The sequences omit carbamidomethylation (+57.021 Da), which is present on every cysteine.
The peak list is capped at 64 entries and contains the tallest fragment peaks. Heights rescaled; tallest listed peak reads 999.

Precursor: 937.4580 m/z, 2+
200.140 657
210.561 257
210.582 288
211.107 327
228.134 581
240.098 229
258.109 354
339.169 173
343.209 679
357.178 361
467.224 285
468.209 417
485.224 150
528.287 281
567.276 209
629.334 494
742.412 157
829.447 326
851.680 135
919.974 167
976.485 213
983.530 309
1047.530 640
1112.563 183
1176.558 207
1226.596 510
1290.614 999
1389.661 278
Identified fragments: {"200.140": "a2+", "211.107": "b2-NH3+", "228.134": "b2+", "240.098": "internal EQ-H2O", "258.109": "internal EQ", "339.169": "b3-H2O+", "343.209": "y3+", "357.178": "b3+", "467.224": "b4-H2O+", "468.209": "b4-NH3+", "528.287": "y6+", "567.276": "b5-NH3+", "629.334": "y7+", "742.412": "y8+", "829.447": "y9+", "976.485": "y10+", "983.530": "y11-CH4SO+", "1047.530": "y11+", "1112.563": "y12-CH4SO+", "1176.558": "y12+", "1290.614": "y13+", "1389.661": "y14+"}
Best hit: QVEQVNEAM[Oxidation]SITGGAPAR - 99%
Modifications: oxidation on M9 | Monoisotopic mass: 1872.9000 Da | Precursor error: +0.8 ppm | Intensity explained: 85% | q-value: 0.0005 | Protein: DNA-directed RNA polymerase subunit beta' (rpoC2, B1XHW1) | Location: 1152-1169 | Stretches of unproven order: Q1-V2, G13-A15, P16-R18

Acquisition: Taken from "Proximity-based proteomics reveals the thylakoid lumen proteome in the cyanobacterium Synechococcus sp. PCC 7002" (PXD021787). Organisms in this study: Synechococcus sp. and Picosynechococcus sp. PCC 7002. The sample: strain: PCC 7002; material: cells; medium: A+ medium, 37 °C, continuous light; treatment: biotin-phenol 2.5 mM 30 min then H2O2 10 mM 1 min (APEX2 labelling); extract: streptavidin enrichment of biotinylated proteins, on-bead trypsin digest. Protease used: trypsin. Spectra were acquired on Q Exactive HF-X. The software merged each recognised isotope cluster into one peak at charge 1.